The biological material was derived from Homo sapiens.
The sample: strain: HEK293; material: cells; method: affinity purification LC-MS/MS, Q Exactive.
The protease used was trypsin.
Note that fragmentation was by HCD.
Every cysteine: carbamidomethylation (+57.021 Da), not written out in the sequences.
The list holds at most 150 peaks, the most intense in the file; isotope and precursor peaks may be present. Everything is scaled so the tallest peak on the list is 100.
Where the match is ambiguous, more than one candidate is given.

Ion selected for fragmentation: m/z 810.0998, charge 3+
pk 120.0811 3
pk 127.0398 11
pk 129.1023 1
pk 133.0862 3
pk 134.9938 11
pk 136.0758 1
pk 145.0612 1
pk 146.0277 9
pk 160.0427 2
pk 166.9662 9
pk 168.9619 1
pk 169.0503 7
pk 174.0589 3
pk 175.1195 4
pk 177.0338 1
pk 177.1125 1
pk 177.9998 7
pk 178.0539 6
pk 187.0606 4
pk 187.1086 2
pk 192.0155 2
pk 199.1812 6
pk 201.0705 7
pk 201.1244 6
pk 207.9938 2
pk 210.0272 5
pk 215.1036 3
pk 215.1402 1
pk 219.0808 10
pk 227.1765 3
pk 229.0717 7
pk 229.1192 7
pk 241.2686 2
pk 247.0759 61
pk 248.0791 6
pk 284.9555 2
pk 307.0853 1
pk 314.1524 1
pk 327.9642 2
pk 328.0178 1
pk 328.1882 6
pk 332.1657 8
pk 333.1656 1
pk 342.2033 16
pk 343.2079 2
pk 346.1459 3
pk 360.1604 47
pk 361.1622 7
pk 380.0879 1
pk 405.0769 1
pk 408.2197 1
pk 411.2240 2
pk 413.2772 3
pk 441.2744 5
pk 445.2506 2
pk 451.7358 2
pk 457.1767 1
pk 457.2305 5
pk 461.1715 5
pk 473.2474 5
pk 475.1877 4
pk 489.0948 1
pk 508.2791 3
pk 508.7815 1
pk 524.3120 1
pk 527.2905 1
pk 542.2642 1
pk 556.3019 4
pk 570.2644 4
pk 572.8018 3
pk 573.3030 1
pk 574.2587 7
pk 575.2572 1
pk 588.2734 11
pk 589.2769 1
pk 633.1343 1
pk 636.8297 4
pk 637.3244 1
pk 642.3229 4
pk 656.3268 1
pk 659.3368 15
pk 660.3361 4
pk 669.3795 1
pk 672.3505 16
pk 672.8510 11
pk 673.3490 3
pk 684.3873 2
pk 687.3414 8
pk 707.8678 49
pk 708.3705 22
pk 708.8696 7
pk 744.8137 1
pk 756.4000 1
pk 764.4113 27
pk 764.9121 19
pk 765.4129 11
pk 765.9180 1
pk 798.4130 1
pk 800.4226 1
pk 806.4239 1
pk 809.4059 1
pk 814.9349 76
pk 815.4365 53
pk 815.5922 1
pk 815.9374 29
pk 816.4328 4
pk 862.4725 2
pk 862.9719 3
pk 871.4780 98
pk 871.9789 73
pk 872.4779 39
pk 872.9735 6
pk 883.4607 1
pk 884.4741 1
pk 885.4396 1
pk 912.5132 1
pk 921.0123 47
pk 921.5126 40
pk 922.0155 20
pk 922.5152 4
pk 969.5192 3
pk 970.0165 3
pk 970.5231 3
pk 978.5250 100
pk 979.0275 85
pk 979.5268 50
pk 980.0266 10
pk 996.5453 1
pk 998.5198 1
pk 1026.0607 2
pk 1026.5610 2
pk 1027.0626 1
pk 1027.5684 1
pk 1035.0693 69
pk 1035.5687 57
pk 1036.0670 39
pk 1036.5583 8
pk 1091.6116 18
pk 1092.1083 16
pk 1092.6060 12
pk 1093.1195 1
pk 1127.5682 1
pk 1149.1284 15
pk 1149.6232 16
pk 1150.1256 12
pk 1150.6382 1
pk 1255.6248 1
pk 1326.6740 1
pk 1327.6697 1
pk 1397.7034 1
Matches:
#1 MDILDVLTLAAQELSRPGCLGR (99%)
Modified residues: only the fixed ones
Calculated mass: 2427.2614 Da
Intensity explained: 89%
Precursor neutral mass: 2427.278 Da
Order not shown by the fragments: P17-G21
Peak labels:
175.12 y1
187.11 internal-DV-CO
199.18 internal-IL-CO
201.12 internal-LS
215.10 internal-DV
215.14 internal-LT
219.08 a2
227.18 internal-IL
229.12 internal-DI
247.08 b2
248.08 b2 M+1
328.19 internal-LDV
332.17 a3
333.17 a3 M+1
342.20 internal-DIL
343.21 internal-DIL M+1
360.16 b3
361.16 b3 M+1
408.22 y7^2+
441.27 internal-ILDV
445.25 a4
451.74 y8^2+
457.23 internal-DILD
473.25 b4
508.28 y9^2+
508.78 y9^2+ M+1
570.26 b5-H2O
572.80 y10^2+
573.30 y10^2+ M+1
588.27 b5
589.28 b5 M+1
636.83 y11^2+
659.34 y6
660.34 y6 M+1
672.35 y12^2+
672.85 y12^2+ M+1
673.35 y12^2+ M+2
687.34 b6
707.87 y13^2+
708.37 y13^2+ M+1
708.87 y13^2+ M+2
764.41 y14^2+
764.91 y14^2+ M+1
765.41 y14^2+ M+2
765.92 y14^2+ M+3
798.41 y7-NH3
800.42 b7
806.42 y15-NH3^2+
814.93 y15^2+
815.44 y15^2+ M+1
815.94 y15^2+ M+2
816.43 y15^2+ M+3
862.47 y16-H2O^2+
862.97 y16-NH3^2+
871.48 y16^2+
871.98 y16^2+ M+1
872.48 y16^2+ M+2
872.97 y16^2+ M+3
883.46 b8-H2O
885.44 y8-NH3
921.01 y17^2+
921.51 y17^2+ M+1
922.02 y17^2+ M+2
922.52 y17^2+ M+3
969.52 y18-H2O^2+
970.02 y18-H2O^2+ M+1
970.52 y18-H2O^2+ M+2
978.53 y18^2+
979.03 y18^2+ M+1
979.53 y18^2+ M+2
980.03 y18^2+ M+3
996.55 b9-H2O
998.52 y9-NH3
1026.06 y19-H2O^2+
1026.56 y19-H2O^2+ M+1
1027.06 y19-H2O^2+ M+2
1027.57 y19-H2O^2+ M+3
1035.07 y19^2+
1035.57 y19^2+ M+1
1036.07 y19^2+ M+2
1091.61 y20^2+
1092.11 y20^2+ M+1
1092.61 y20^2+ M+2
1149.13 y21^2+
1149.62 y21^2+ M+1
1150.13 y21^2+ M+2
1255.62 y11-NH3
1326.67 y12-NH3
1327.67 y12-NH3 M+1
1397.70 y13-NH3